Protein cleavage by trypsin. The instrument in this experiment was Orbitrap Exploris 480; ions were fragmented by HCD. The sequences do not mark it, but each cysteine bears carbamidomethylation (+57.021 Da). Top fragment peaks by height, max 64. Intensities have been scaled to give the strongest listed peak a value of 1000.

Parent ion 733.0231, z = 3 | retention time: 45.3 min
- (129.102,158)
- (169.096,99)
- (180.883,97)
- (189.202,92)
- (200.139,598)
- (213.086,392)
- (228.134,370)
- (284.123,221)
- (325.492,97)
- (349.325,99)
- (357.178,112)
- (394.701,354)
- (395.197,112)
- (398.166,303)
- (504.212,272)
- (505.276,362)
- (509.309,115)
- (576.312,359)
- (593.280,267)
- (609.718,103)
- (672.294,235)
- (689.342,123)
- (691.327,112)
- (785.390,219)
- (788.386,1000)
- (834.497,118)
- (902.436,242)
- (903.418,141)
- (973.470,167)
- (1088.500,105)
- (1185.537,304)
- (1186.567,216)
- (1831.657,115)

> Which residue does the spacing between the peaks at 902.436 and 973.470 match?
Spacing 71.034 -> alanine (A), residue mass 71.037.

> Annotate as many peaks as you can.
505.276 = y4 | 576.312 = y5 +A | 788.386 = y7 +PD | 394.701 = y7(2+) | 902.436 = y8 +N | 973.470 = y9 +A | 1088.500 = y10 +D | 1185.537 = y11 +P | 593.280 = y11(2+) | 228.134 = b2 +NI | 357.178 = b3 +E | 504.212 = b4 +M[Oxidation] | 672.294 = b6 +PA | 785.390 = b7 +L | 129.102 = y1-H2O | 200.139 = a2 | 169.096 = internal-PA | 213.086 = internal-PD | 284.123 = internal-PDA | 398.166 = internal-NPDA | 509.309 = internal-PALLN

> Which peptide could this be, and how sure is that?
NIEM[Oxidation]PALLNPDANPDAPNFK [firm, 99%]

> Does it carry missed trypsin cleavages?
The peptide contains none.

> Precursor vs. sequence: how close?
m/z (calc) = 733.0246; error = -2.1 ppm.

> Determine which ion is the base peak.
What appears at m/z 788.386 is y7, namely the last 7 residues (PDAPNFK), charge 1+.